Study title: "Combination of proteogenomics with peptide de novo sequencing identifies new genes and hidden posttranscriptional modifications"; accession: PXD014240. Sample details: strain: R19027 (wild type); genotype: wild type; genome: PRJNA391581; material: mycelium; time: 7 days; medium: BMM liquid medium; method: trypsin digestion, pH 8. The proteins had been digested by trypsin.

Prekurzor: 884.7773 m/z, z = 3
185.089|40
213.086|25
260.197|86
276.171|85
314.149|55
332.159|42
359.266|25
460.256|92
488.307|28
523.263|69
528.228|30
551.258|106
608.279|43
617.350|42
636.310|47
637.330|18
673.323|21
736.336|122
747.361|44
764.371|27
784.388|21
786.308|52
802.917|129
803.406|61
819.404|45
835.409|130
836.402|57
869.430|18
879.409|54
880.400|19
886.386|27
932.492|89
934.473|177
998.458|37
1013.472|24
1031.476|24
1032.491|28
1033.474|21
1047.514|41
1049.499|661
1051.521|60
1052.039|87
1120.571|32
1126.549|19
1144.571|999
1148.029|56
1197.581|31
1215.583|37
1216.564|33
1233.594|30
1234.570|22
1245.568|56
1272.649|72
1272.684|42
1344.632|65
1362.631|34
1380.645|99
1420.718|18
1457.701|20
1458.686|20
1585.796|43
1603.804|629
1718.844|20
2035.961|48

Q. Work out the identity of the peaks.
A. 213.086: int DP, 260.197: y2, 276.171: int FK, 314.149: int PSF-H2O, 332.159: int PSF, 359.266: y3, 460.256: int PSFK, 488.307: y4, 523.263: a5, 528.228: int PDLSD, 551.258: b5, 608.279: b6, 617.350: y5, 736.336: b7, 803.406: b15 2+, 819.404: y7, 835.409: b8, 932.492: y8, 934.473: b9, 1031.476: b10-H2O, 1032.491: b10-NH3, 1047.514: y9, 1049.499: b10, 1051.521: y19 2+, 1126.549: y10-H2O, 1144.571: y10, 1215.583: b12-H2O, 1216.564: b12-NH3, 1233.594: b12, 1272.684: y11, 1362.631: b13-H2O, 1380.645: b13, 1585.796: y14-H2O, 1603.804: y14, 1718.844: y15, 2035.961: b19

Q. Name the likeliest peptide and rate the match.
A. AVDQHGQVVDPSFKPDLSDEEVIK, 99%

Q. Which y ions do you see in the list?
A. y2, y3, y4, y5, y7, y8, y9, y10, y11, y14, y15 and y19.

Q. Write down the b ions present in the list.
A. b5, b6, b7, b8, b9, b10, b12, b13, b15 and b19.

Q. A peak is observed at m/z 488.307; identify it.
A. The peak at m/z 488.307 comes from y4, that is, the last 4 residues (EVIK), charge 1+.

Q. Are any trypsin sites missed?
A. No.